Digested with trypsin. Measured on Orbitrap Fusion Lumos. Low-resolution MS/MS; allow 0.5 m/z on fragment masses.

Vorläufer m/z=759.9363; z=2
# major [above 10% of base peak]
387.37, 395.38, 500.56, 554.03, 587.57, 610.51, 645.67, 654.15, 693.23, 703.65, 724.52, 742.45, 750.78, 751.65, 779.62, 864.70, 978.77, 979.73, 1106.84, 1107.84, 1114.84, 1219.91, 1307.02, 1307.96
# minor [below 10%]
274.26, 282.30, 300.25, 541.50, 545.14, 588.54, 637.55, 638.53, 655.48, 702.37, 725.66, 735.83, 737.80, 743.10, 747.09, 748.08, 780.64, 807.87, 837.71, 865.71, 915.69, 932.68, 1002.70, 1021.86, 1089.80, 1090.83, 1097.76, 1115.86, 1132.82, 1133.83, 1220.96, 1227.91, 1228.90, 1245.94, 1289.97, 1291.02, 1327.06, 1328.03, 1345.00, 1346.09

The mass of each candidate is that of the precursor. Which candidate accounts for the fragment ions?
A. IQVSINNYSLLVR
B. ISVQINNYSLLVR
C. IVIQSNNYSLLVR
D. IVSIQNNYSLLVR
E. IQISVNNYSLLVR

Option: D; peptide: IVSIQNNYSLLVR.

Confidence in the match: 0.99
Marked peaks:
y9: 1106.84
y8: 978.77
y11++: 654.15
y11: 1307.02
y6: 750.78
y9 isotope: 1107.84
y5: 587.57
y9++: 554.03
y8 isotope: 979.73
y7: 864.70
y11 isotope: 1307.96
y3: 387.37
y12++: 703.65
y10: 1219.91
y4: 500.56
y10++: 610.51
b4-H2O: 395.38
b10-H2O: 1114.84
b12: 1345.00
b10: 1132.82
y9-NH3: 1089.80
b6-NH3: 638.53
b8-NH3: 915.69
y5 isotope: 588.54
y11-NH3: 1289.97
b5: 541.50
y7 isotope: 865.71
b11: 1245.94
b3-H2O: 282.30
b6-H2O: 637.55
b6: 655.48
b8: 932.68
b10 isotope: 1133.83
b12-NH3: 1328.03
b11-H2O: 1227.91
b12-H2O: 1327.06
b3: 300.25
y11-NH3 isotope: 1291.02
y2: 274.26
y10 isotope: 1220.96
y9-NH3 isotope: 1090.83
b9-NH3: 1002.70
b12 isotope: 1346.09